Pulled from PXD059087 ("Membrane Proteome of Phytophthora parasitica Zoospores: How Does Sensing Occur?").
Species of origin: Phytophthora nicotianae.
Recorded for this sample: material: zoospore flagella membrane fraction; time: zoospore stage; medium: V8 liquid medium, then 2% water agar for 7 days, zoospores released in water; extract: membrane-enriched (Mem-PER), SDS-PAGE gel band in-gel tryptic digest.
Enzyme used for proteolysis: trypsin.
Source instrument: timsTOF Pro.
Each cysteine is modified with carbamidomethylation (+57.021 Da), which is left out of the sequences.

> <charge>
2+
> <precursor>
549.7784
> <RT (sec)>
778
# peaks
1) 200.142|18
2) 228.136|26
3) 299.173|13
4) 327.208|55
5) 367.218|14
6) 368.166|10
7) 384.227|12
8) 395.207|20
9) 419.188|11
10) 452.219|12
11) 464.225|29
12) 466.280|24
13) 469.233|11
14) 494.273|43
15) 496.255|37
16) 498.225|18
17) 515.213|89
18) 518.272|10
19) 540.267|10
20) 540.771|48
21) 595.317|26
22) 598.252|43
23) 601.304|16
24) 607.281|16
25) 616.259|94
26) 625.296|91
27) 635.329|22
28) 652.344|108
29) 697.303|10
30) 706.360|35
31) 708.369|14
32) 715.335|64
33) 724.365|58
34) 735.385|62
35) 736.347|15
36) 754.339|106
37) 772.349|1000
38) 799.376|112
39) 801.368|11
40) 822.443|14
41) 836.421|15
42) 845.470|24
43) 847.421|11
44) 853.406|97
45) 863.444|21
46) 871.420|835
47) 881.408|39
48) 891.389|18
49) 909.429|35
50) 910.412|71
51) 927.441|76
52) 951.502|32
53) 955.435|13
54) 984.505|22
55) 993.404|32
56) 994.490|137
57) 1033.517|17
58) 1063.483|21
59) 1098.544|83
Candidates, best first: {"NLVGVTHTEE": "almost certain, 99%"}
Modifications: none
Elemental formula: C46H75N13O18
Precursor error: +6.3 ppm
Share of listed intensity explained: 66%
Bonds covered: 8 of 9
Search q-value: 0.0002
Order not fixed by the main ion series: H7-T8
Fragment ions:
y7 772.349
y8 871.420
y7-H2O 754.339
y8-H2O 853.406
y5 616.259
y4 515.213
precursor 1098.544
y6 715.335
b3 327.208
precursor-H2O++ 540.771
y5-H2O 598.252
b9 951.502
b2 228.136
y9 984.505
int GVTH 395.207
a2 200.142
b8 822.443
b4 384.227
y6-H2O 697.303